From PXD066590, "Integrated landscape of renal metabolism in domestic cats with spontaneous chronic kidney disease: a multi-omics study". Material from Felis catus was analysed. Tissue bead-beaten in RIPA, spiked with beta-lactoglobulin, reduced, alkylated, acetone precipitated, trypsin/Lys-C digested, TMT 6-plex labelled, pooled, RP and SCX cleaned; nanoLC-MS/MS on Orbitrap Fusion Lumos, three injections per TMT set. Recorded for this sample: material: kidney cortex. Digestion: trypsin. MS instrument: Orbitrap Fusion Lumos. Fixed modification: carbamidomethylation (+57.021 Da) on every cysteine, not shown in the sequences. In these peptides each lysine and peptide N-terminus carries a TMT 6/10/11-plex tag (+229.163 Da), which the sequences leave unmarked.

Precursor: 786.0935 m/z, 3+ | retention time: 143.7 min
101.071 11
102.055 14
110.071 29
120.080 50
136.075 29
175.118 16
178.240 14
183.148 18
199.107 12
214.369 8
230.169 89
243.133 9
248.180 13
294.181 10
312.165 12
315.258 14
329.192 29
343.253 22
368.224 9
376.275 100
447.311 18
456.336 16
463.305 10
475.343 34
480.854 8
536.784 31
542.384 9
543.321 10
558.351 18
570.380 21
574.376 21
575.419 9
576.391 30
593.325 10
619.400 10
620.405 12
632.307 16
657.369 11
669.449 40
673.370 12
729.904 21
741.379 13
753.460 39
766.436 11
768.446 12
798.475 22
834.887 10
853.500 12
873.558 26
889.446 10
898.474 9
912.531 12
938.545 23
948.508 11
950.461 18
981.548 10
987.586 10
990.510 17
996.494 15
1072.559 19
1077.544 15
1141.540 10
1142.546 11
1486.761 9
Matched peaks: 175.118 y1 +R | 329.192 y3 +PG | 543.321 y5 +TI | 753.460 y7 +PL | 938.545 y9 +GQ | 343.253 b1 +I | 570.380 b3 +NI | 669.449 b4 +V | 912.531 b6 +EN | 1072.559 b7 +C | 312.165 y3-NH3 | 368.224 y7-H2O(2+) | 315.258 a1 | 542.384 a3 | 101.071 imm(Q) | 102.055 imm(E) | 120.080 imm(F) | 230.169 cleaved tag
Peptide: INIVENCFGAAGQPLTIPGR (98%)
Modifications: only the fixed ones
Error: +0.6 ppm
Bond coverage: 10 of 19
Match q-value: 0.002
Protein match: Pleckstrin homology and FYVE domain containing 2 (PLEKHF2, A0ABI7YQ71)
Location: 15-34
Organism: Felis catus
Order not shown by the fragments: N2-I3, E5-N6, F8-A11, G12-Q13, P14-L15, T16-I17, P18-G19